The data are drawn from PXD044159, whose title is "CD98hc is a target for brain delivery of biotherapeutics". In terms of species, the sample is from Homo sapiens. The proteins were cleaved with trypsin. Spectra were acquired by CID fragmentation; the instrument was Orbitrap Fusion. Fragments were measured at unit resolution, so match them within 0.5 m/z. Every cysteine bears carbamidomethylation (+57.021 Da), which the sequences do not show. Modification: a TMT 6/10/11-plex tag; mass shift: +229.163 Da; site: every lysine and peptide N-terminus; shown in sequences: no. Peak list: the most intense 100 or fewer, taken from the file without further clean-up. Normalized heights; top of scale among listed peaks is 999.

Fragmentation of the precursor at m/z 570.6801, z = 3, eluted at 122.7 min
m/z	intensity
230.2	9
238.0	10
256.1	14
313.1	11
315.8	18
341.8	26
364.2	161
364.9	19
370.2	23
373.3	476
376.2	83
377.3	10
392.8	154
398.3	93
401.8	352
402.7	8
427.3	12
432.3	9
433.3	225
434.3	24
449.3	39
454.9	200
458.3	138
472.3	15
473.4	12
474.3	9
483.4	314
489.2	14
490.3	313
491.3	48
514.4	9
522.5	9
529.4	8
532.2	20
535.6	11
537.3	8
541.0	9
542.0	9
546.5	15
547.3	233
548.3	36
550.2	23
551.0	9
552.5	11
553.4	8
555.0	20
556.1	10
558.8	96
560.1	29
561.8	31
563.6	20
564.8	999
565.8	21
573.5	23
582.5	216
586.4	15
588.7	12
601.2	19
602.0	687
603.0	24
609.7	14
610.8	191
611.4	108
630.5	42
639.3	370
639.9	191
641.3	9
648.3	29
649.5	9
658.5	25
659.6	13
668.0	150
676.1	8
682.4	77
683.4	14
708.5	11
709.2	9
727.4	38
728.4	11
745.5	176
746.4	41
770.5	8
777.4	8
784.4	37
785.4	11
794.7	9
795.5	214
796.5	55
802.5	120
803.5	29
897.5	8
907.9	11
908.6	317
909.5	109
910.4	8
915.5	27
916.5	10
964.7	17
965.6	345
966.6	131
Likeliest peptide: PGLNAILGPTGGGK, very strong, 99%
Molecular formula: C71[13C]8H134N18[15N]2O21
Explained intensity: 86%
Bond coverage: 10 of 13
Protein: Broad substrate specificity ATP-binding cassette transporter ABCG2 (ABCG2, Q9UNQ0)
Position in protein: 73-86
Organism: Homo sapiens
Order taken from the database: P1-N4
Annotation:
  373.3 y6^2
  376.2 y1
  377.3 y1 isotope
  392.8 y7-H2O^2
  398.3 b6^2
  401.8 y7^2
  433.3 y2
  434.3 y2 isotope
  449.3 y8-H2O^2
  454.9 b7^2
  458.3 y8^2
  483.4 b8^2
  490.3 y3
  491.3 y3 isotope
  547.3 y4
  548.3 y4 isotope
  564.8 parent-H2O^3
  573.5 b10-H2O^2
  582.5 b10^2
  602.0 b11-H2O^2
  610.8 b11^2
  611.4 b4
  639.3 b12^2
  648.3 y5
  649.5 y5 isotope
  668.0 b13^2
  682.4 b5
  683.4 b5 isotope
  727.4 y6-H2O
  728.4 y6-H2O isotope
  745.5 y6
  746.4 y6 isotope
  784.4 y7-H2O
  785.4 y7-H2O isotope
  795.5 b6
  796.5 b6 isotope
  802.5 y7
  803.5 y7 isotope
  908.6 b7
  909.5 b7 isotope
  915.5 y8
  916.5 y8 isotope
  965.6 b8
  966.6 b8 isotope